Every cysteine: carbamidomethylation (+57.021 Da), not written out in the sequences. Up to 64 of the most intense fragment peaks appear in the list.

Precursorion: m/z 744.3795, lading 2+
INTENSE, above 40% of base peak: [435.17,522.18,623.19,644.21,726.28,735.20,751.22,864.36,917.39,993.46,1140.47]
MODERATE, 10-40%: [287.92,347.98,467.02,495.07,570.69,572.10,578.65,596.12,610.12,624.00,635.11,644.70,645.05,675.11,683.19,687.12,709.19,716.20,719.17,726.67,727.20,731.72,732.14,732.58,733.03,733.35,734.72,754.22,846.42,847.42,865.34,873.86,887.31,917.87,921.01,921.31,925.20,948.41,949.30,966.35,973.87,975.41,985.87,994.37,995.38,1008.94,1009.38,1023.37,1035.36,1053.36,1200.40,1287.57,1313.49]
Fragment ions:
| m/z | ion |
|---|---|
| 435.17 | y3 |
| 522.18 | y4 |
| 623.19 | y5 |
| 751.22 | y6 |
| 864.36 | y7 |
| 993.46 | y8 |
| 1140.47 | y9 |
| 570.69 | y9²⁺ |
| 1287.57 | y10 |
| 644.21 | y10²⁺ |
| 347.98 | b3 |
| 495.07 | b4 |
| 966.35 | b8 |
| 1053.36 | b9 |
| 1200.40 | b10 |
| 1313.49 | b11 |
| 975.41 | y8-H2O |
| 719.17 | b6-H2O |
| 948.41 | b8-H2O |
| 949.30 | b8-NH3 |
| 1035.36 | b9-H2O |
| 467.02 | a4 |
| 596.12 | a5 |
| 735.20 | prec-H2O²⁺ |
| 624.00 | y5 isotope |
| 994.37 | y8 isotope |
Proposed sequence: AEFFELQTSFLR
Posterior probability: 0.95
Error: -0.8 ppm; Explained intensity: 56%; Cleavages seen: 10 of 11; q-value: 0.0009; Neutral mass: 1486.744 Da; Termini: one end was not made by the enzyme

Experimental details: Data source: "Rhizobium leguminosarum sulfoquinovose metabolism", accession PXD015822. organism=Rhizobium cf. leguminosarum. The sample: material: whole cell lysate; treatment: sulfoquinovose. The peptides come from proteins digested with trypsin. These are CID spectra acquired on LTQ Orbitrap Elite. Fragment tolerance: 0.5 m/z.